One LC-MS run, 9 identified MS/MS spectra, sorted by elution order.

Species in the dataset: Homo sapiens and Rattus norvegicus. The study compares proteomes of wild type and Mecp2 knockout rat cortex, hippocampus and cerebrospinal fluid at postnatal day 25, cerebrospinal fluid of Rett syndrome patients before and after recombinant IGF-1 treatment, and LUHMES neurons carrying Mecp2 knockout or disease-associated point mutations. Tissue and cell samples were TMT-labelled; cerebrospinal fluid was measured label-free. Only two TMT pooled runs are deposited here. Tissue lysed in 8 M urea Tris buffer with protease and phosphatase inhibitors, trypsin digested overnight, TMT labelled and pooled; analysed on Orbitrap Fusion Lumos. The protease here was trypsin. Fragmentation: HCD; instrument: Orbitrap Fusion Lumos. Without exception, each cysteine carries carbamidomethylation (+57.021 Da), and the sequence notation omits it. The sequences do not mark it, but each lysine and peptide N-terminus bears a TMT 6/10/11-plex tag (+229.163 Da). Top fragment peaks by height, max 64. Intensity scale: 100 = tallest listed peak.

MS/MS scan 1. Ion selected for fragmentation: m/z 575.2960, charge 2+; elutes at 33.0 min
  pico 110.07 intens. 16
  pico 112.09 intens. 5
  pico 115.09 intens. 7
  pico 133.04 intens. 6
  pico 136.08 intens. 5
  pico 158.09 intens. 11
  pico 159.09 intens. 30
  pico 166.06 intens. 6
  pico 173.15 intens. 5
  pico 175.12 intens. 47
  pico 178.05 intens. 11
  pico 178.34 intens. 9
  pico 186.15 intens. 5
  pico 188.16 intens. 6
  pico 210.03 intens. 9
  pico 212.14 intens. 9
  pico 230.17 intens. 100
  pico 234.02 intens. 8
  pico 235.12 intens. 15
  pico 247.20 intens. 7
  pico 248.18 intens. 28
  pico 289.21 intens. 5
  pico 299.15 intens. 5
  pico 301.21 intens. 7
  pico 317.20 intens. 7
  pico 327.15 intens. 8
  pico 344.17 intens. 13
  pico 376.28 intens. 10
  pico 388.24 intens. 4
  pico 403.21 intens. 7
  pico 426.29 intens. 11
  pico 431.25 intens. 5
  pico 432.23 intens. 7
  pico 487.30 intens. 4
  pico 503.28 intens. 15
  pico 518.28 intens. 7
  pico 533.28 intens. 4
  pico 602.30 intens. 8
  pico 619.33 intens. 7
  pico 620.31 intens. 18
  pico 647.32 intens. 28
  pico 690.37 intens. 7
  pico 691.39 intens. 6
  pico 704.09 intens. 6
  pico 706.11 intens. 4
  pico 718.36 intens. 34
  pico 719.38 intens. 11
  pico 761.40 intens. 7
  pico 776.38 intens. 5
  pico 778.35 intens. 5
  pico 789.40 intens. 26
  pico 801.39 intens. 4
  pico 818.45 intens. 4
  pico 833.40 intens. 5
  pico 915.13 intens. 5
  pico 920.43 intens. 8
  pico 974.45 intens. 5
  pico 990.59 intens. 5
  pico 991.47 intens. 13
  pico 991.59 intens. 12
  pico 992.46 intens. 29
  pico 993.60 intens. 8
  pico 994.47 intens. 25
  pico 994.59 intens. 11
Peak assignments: 175.12 y1 +R, 503.28 y4 +AAW, 833.40 y7 +NSE, 317.20 b1 +S, 431.25 b2 +N, 518.28 b3 +S, 647.32 b4 +E, 718.36 b5 +A, 789.40 b6 +A, 158.09 y1-NH3, 344.17 y2-NH3, 289.21 a1, 619.33 a4, 690.37 a5, 761.40 a6, 112.09 Imm-R-NH3, 159.09 Imm-W, 230.17 cleaved tag
Putative peptide: SNSEAAWR - 99%
Matched intensity: 47%

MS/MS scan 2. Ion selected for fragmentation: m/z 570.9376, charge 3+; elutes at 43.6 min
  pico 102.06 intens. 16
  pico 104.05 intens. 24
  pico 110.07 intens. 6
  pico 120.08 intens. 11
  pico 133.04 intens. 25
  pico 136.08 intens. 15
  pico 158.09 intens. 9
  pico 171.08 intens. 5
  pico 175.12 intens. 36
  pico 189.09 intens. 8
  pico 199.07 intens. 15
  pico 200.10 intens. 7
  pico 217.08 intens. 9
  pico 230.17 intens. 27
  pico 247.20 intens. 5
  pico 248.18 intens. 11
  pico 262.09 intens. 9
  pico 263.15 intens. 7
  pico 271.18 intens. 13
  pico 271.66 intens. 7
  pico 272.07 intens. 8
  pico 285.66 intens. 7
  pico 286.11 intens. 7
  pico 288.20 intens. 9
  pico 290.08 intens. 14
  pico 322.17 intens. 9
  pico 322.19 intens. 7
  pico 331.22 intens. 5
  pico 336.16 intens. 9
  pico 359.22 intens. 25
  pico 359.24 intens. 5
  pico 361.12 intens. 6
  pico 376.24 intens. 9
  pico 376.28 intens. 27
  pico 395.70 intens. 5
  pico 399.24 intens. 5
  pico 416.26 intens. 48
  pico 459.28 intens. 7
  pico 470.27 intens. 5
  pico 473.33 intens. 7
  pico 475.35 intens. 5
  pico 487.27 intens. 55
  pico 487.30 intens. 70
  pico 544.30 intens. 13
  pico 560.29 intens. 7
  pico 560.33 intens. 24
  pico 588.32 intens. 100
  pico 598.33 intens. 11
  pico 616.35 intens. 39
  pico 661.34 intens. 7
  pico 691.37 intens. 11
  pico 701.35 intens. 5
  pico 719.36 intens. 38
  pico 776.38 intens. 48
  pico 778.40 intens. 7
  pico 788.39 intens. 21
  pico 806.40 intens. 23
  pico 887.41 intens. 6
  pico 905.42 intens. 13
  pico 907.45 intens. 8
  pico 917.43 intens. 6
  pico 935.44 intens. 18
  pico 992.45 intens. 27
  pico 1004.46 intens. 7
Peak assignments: 175.12 y1 +R, 288.20 y2 +L, 359.24 y3 +A, 416.26 y4 +G, 487.30 y5 +A, 616.35 y6 +E, 776.38 y7 +C, 905.42 y8 +E, 992.45 y9 +S, 359.22 b1 +E, 487.27 b2 +Q, 588.32 b3 +T, 719.36 b4 +M, 806.40 b5 +S, 935.44 b6 +E, 158.09 y1-NH3, 271.18 y2-NH3, 399.24 y4-NH3, 470.27 y5-NH3, 598.33 y6-H2O, 887.41 y8-H2O, 701.35 b4-H2O, 788.39 b5-H2O, 917.43 b6-H2O, 331.22 a1, 459.28 a2, 560.33 a3, 691.37 a4, 778.40 a5, 907.45 a6, 189.09 internal SE-CO, 199.07 internal SE-H2O, 200.10 internal AGA, 217.08 internal SE, 262.09 internal EC-CO, 272.07 internal EC-H2O, 290.08 internal EC, 361.12 internal CEA, 102.06 Imm-E, 104.05 Imm-M, 133.04 Imm-C(cam), 230.17 cleaved tag
Putative peptide: EQTMSECEAGALR - 99%
Matched intensity: 82%

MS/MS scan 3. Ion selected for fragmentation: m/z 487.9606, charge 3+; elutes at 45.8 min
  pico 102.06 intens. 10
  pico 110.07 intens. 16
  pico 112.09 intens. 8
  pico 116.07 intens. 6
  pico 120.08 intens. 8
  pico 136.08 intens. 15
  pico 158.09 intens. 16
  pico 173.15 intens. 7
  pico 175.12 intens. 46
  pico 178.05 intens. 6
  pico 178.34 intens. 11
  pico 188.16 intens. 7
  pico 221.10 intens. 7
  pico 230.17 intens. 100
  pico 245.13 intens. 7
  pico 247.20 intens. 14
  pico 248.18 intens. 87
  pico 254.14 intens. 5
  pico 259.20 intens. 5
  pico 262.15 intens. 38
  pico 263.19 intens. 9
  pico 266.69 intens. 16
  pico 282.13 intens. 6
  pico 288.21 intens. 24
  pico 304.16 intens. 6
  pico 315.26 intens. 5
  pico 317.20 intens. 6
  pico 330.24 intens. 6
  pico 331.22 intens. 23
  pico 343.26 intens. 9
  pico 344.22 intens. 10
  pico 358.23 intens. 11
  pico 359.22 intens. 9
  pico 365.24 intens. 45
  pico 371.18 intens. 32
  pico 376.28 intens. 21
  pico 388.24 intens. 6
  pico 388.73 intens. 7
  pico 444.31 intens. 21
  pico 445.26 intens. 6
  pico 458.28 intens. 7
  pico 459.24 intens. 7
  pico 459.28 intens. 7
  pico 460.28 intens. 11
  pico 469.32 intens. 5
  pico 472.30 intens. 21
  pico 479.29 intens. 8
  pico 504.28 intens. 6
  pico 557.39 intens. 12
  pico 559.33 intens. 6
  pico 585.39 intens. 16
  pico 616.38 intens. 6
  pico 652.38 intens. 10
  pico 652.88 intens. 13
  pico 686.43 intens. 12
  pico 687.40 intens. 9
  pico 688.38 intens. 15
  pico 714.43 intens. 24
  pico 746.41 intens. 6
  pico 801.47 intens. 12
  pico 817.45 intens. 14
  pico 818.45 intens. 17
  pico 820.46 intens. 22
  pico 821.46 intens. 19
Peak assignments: 175.12 y1 +R, 266.69 y2 2+ +K, 388.73 y4 2+ +DE, 331.22 b1 +T, 444.31 b2 +I, 557.39 b3 +L, 686.43 b4 +E, 801.47 b5 +D, 158.09 y1-NH3, 102.06 Imm-E, 112.09 Imm-R-NH3, 230.17 cleaved tag
Putative peptide: TILEDEKR - 99%
Matched intensity: 29%

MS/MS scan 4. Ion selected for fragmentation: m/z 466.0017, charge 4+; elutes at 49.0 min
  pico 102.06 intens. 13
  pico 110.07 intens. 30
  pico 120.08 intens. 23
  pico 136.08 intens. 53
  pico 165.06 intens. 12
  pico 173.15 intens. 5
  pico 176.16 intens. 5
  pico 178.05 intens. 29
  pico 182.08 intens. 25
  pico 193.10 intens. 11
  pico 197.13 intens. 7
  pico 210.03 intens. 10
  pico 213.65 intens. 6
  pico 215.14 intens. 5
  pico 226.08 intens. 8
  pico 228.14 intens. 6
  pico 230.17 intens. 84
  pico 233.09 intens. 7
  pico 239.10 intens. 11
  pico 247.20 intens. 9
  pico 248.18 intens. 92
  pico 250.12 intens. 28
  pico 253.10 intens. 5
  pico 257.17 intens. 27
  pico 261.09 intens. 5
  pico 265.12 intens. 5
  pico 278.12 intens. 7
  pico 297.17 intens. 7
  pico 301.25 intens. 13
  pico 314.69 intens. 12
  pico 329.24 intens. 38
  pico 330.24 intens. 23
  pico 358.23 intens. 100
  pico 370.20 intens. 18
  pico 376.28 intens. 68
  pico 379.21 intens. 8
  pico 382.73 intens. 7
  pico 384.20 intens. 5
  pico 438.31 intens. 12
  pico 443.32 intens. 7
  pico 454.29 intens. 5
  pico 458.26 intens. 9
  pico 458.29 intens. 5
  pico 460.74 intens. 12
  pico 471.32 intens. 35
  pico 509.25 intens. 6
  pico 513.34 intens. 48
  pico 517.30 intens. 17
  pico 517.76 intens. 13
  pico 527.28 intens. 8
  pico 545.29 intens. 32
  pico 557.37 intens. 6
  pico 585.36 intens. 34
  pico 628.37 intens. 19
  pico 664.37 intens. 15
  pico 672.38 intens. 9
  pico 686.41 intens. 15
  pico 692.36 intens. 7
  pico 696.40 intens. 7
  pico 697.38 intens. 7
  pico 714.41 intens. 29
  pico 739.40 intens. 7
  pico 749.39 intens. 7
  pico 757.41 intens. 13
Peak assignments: 376.28 y1 +K, 513.34 y2 +H, 257.17 y2 2+, 628.37 y3 +D, 314.69 y3 2+, 757.41 y4 +E, 379.21 y4 2+, 460.74 y5 2+ +Y, 517.76 y6 2+ +N, 358.23 b1 +Q, 471.32 b2 +L, 585.36 b3 +N, 714.41 b4 +E, 739.40 y4-H2O, 370.20 y4-H2O 2+, 509.25 y6-NH3 2+, 454.29 b2-NH3, 696.40 b4-H2O, 697.38 b4-NH3, 330.24 a1, 443.32 a2, 557.37 a3, 686.41 a4, 228.14 internal LN, 250.12 internal NY-CO, 253.10 internal DH, 278.12 internal NY, 102.06 Imm-E, 110.07 Imm-H, 136.08 Imm-Y, 230.17 cleaved tag
Putative peptide: QLNEINYEDHK - 99%
Matched intensity: 62%

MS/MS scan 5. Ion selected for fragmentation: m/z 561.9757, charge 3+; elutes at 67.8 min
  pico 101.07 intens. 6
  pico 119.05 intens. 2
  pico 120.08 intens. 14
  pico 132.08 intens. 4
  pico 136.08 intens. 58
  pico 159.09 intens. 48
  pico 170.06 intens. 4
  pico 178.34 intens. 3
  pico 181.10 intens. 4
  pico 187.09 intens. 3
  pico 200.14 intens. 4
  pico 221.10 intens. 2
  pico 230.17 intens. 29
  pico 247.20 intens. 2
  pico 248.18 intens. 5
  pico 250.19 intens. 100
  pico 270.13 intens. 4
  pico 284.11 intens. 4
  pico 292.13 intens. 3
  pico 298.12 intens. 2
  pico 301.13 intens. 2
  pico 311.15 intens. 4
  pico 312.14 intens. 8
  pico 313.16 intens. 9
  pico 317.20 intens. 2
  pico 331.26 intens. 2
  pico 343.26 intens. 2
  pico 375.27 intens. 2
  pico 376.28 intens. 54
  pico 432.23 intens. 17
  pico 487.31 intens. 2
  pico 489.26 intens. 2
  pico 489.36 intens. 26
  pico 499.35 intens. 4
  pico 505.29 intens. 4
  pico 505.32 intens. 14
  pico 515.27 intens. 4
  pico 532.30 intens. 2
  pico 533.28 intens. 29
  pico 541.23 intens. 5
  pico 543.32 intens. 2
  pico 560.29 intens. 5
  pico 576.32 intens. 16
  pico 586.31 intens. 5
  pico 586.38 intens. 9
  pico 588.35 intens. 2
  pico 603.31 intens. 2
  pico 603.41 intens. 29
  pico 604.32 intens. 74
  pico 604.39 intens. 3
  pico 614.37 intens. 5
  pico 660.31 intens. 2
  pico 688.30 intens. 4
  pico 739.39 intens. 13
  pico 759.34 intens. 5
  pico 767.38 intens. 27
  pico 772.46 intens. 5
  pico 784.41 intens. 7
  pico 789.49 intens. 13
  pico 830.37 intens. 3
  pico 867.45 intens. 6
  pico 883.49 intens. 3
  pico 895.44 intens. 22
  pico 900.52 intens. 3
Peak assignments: 376.28 y1 +K, 489.36 y2 +L, 603.41 y3 +N, 789.49 y4 +W, 576.32 y7 2+ +AYQ, 317.20 b1 +S, 432.23 b2 +D, 533.28 b3 +T, 604.32 b4 +A, 767.38 b5 +Y, 895.44 b6 +Q, 586.38 y3-NH3, 772.46 y4-NH3, 900.52 y5-NH3, 532.30 y6-NH3 2+, 515.27 b3-H2O, 586.31 b4-H2O, 505.29 a3, 739.39 a5, 867.45 a6, 292.13 internal YQ, 301.13 internal WN, 101.07 Imm-Q, 136.08 Imm-Y, 159.09 Imm-W, 230.17 cleaved tag
Putative peptide: SDTAYQWNLK - 99%
Matched intensity: 67%

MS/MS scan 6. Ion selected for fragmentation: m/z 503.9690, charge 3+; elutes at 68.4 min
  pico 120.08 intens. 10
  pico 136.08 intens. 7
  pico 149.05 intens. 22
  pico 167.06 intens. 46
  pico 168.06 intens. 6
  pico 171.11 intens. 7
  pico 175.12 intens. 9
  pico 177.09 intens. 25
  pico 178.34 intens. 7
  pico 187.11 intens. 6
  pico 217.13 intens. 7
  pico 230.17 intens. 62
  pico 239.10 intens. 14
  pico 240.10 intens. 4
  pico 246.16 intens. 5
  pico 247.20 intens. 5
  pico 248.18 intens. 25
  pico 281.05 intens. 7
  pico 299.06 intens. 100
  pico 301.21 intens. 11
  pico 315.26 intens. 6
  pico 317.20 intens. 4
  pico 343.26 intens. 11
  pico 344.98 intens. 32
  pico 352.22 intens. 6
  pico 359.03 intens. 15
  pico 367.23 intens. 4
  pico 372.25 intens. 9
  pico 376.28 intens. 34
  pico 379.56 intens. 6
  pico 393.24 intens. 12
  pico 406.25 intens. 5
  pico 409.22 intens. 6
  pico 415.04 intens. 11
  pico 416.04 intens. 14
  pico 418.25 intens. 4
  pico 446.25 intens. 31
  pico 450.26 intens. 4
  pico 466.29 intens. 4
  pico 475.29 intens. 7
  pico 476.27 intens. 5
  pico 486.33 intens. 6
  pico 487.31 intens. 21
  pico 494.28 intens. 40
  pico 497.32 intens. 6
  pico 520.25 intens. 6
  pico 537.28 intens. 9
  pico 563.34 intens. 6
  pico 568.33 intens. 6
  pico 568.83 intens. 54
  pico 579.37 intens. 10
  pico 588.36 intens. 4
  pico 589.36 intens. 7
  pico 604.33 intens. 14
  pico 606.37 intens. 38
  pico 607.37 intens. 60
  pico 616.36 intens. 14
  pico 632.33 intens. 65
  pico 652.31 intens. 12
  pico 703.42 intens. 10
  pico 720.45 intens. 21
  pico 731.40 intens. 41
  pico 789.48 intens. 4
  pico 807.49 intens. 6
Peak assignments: 376.28 y1 +K, 606.37 y3 +TE, 703.42 y4 +P, 352.22 y4 2+, 393.24 b1 +Y, 494.28 b2 +T, 607.37 b3 +L, 720.45 b4 +L, 807.49 b5 +S, 487.31 y2-H2O, 588.36 y3-H2O, 476.27 b2-H2O, 589.36 b3-H2O, 789.48 b5-H2O, 466.29 a2, 579.37 a3, 136.08 Imm-Y, 230.17 cleaved tag
Putative peptide: YTLLSPTEK - 99%
Matched intensity: 33%

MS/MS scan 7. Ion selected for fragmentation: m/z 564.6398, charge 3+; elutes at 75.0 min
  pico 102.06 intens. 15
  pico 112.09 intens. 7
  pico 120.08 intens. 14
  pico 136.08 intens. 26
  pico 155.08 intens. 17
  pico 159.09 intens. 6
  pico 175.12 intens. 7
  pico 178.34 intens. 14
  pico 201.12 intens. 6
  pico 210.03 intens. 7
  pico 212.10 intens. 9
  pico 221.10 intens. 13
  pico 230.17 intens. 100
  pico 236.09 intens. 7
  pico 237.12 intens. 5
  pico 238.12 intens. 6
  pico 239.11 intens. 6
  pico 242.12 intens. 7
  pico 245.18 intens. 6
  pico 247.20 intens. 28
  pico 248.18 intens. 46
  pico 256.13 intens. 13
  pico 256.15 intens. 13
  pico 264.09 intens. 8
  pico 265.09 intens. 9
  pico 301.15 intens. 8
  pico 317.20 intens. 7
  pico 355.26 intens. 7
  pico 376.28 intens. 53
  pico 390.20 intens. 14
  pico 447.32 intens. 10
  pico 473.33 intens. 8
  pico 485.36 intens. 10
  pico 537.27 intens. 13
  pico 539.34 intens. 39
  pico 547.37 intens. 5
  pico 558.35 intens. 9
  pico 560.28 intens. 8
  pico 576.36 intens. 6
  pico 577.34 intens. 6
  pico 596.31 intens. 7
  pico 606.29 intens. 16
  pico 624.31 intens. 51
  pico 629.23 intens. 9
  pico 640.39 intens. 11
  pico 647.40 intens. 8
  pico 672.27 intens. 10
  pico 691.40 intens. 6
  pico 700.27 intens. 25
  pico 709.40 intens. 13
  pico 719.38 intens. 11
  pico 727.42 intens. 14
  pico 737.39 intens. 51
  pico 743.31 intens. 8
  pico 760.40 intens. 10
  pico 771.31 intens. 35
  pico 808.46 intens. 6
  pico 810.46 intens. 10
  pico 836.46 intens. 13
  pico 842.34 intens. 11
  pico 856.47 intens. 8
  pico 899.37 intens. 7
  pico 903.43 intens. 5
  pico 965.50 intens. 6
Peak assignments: 376.28 y1 +K, 539.34 y2 +Y, 640.39 y3 +T, 727.42 y4 +S, 856.47 y5 +E, 390.20 b1 +C, 537.27 b2 +F, 624.31 b3 +S, 737.39 b4 +L, 836.46 b5 +V, 965.50 b6 +E, 606.29 b3-H2O, 719.38 b4-H2O, 596.31 a3, 709.40 a4, 808.46 a5, 102.06 Imm-E, 120.08 Imm-F, 136.08 Imm-Y, 230.17 cleaved tag
Putative peptide: CFSLVESTYK - 99%
Matched intensity: 51%

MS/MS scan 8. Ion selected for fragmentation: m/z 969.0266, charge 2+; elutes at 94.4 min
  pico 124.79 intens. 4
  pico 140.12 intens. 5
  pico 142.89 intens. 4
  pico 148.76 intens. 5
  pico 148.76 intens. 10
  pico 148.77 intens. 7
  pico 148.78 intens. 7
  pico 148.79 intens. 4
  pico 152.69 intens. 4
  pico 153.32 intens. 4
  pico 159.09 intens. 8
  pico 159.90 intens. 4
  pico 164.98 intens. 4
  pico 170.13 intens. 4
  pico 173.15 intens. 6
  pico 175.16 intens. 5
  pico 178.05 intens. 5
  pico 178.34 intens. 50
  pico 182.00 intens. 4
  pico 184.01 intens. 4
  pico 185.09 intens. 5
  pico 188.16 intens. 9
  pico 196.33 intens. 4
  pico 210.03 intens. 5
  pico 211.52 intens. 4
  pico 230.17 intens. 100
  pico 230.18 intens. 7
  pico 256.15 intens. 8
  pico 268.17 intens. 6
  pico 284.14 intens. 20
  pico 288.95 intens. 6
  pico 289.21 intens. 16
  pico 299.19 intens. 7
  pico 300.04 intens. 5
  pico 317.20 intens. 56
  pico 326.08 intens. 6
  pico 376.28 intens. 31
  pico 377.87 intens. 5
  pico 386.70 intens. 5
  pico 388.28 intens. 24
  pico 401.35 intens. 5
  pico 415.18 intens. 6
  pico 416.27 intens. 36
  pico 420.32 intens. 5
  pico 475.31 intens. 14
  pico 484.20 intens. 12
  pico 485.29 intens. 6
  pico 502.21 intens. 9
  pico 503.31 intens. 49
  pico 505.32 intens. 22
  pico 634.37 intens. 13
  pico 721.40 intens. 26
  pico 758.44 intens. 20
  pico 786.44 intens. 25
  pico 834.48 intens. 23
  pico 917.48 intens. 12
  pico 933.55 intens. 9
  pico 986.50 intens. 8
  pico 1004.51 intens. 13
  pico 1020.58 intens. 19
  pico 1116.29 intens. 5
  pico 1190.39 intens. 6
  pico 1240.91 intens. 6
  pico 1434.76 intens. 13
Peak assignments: 376.28 y1 +K, 505.32 y2 +E, 634.37 y3 +E, 721.40 y4 +S, 834.48 y5 +L, 933.55 y6 +V, 1020.58 y7 +S, 1434.76 y10 +PWM, 317.20 b1 +S, 416.27 b2 +V, 503.31 b3 +S, 786.44 b5 +PW, 917.48 b6 +M, 1004.51 b7 +S, 485.29 b3-H2O, 986.50 b7-H2O, 289.21 a1, 388.28 a2, 475.31 a3, 758.44 a5, 185.09 internal SP, 256.15 internal PW-CO, 284.14 internal PW, 415.18 internal PWM, 502.21 internal SPWM, 159.09 Imm-W, 230.17 cleaved tag
Putative peptide: SVSPWMSVLSEEK - 99%
Matched intensity: 70%

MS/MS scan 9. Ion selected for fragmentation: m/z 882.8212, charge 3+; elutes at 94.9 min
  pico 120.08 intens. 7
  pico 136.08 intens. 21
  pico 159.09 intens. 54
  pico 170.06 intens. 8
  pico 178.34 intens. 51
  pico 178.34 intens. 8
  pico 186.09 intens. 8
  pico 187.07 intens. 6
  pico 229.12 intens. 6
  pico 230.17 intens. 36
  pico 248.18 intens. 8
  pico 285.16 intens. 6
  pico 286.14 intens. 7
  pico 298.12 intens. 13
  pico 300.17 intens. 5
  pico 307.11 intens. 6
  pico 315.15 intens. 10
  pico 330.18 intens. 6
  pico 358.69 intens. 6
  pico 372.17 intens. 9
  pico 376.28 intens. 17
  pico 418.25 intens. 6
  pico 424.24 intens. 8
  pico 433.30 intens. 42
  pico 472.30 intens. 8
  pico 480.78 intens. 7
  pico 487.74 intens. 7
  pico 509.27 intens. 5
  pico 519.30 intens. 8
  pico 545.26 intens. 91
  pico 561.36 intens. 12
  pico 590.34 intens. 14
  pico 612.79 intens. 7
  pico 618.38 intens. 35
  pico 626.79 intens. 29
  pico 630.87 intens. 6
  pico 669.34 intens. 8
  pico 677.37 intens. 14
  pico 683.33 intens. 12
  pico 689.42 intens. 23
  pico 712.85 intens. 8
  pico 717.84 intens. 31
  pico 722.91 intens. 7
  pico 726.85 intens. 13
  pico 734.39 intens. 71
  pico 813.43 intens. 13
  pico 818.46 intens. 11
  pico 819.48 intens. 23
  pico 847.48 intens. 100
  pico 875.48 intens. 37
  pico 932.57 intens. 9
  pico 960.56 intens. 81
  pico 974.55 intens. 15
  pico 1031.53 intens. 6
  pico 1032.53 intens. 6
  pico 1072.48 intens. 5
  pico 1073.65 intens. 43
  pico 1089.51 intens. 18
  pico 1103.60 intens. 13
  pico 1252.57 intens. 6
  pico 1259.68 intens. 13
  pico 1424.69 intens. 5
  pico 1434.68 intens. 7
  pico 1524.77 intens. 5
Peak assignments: 376.28 y1 +K, 433.30 y2 +G, 561.36 y3 +Q, 618.38 y4 +G, 689.42 y5 +A, 818.46 y6 +E, 875.48 y7 +G, 974.55 y8 +V, 1103.60 y9 +E, 1259.68 y11 +GV, 418.25 b2 +TS, 519.30 b3 +T, 590.34 b4 +A, 677.37 b5 +S, 734.39 b6 +G, 847.48 b7 +L, 960.56 b8 +L, 1073.65 b9 +L, 819.48 a7, 932.57 a8, 186.09 internal QG, 187.07 internal GE, 229.12 internal VE, 285.16 internal QGV, 286.14 internal GVE, 300.17 internal LW, 315.15 internal WQ, 372.17 internal WQG, 159.09 Imm-W, 230.17 cleaved tag
Putative peptide: TSTASGLLLWQGVEVGEAGQGK - 99%
Matched intensity: 62%